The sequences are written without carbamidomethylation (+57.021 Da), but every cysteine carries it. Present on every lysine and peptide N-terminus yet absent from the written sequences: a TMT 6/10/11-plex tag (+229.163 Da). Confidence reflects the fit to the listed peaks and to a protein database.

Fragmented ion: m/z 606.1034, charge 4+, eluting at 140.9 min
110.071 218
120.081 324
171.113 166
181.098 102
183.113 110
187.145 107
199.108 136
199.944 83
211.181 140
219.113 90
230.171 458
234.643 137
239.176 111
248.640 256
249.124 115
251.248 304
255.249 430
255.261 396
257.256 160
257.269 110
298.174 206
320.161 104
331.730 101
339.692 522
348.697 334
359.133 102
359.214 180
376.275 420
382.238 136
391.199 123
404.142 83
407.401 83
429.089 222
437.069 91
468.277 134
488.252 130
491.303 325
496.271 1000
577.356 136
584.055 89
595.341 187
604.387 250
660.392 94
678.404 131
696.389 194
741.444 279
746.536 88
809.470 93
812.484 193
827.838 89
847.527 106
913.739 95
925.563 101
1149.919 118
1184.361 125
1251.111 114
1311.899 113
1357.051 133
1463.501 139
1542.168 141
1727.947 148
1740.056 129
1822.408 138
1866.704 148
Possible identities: {"EHVTLTPTFAAVLAHIDK": "secure"}
Precursor error: +0.5 ppm; Share of listed intensity explained: 56%; Backbone bonds with an ion: 11 of 17; Organism: Cyprinodon variegatus; Observed mass: 2420.384 Da; Residues whose order the peaks leave open: T6-V12
What each peak is:
- imm H, 110.071
- imm F, 120.081
- internal-AV, 171.113
- internal-TP-H2O, 181.098
- internal-TP, 199.108
- internal-FA, 219.113
- intact tag, 230.171
- b2^2, 248.640
- internal-TF, 249.124
- b3^2, 298.174
- internal-TFA, 320.161
- b4-H2O^2, 339.692
- b4^2, 348.697
- b1, 359.214
- y1, 376.275
- internal-TFAA, 391.199
- a2, 468.277
- internal-PTFAA, 488.252
- y2, 491.303
- b2, 496.271
- b3, 595.341
- y3, 604.387
- b4, 696.389
- y4, 741.444
- b5, 809.470
- y5, 812.484
- y6, 925.563

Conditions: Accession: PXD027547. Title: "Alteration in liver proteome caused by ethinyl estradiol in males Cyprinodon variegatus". The analysed material came from Cyprinodon variegatus. Sample details: run type: fraction series; material: liver; sex: male; TMT mix: 5 ethinyl estradiol 100 ng/L pools and 5 solvent control (DMSO) pools; time: 7 days exposure. The digesting enzyme was trypsin. Acquisition instrument: LTQ Orbitrap Elite.